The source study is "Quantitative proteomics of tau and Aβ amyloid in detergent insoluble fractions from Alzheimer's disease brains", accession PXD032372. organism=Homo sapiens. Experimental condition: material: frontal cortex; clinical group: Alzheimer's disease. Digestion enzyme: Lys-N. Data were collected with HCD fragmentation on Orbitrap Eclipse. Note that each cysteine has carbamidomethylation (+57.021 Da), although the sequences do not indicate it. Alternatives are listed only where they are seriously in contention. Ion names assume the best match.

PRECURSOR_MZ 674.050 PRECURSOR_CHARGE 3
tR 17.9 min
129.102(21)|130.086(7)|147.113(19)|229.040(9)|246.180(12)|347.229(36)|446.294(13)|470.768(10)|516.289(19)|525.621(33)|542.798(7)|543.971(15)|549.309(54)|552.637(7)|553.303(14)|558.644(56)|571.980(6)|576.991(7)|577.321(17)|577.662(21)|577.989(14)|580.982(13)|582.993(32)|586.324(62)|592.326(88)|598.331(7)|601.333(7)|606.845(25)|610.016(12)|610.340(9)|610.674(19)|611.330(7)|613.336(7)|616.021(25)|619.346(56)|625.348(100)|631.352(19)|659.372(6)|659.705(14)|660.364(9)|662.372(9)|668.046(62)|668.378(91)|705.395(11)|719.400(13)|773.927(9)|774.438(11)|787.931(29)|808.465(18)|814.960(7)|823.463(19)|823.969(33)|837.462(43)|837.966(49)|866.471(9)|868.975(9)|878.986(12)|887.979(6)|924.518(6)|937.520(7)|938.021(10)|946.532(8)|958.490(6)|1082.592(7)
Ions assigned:
y1	147.11
y2	246.18
y3	347.23
y4	446.29
y8	808.47
y18²⁺	946.53
y18³⁺	631.35
b8²⁺	470.77
b10²⁺	542.80
b11²⁺	606.85
b14²⁺	719.40
b15²⁺	787.93
b16²⁺	837.46
b17²⁺	887.98
b18²⁺	937.52
y1-H2O	129.10
y1-NH3	130.09
y18-NH3²⁺	938.02
b11-NH3²⁺	598.33
b17-H2O²⁺	878.99
prec-H2O³⁺	668.05
prec-NH3³⁺	668.38
b16²⁺ M+1	837.97
Shortlist:
1. KRAVAREESGKPGAHVTVK	0.99
Chemical formula: C86H150N30O26
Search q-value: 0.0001
Protein: Heterogeneous nuclear ribonucleoproteins A2/B1 (HNRNPA2B1, P22626)
Observed mass: 2019.128 Da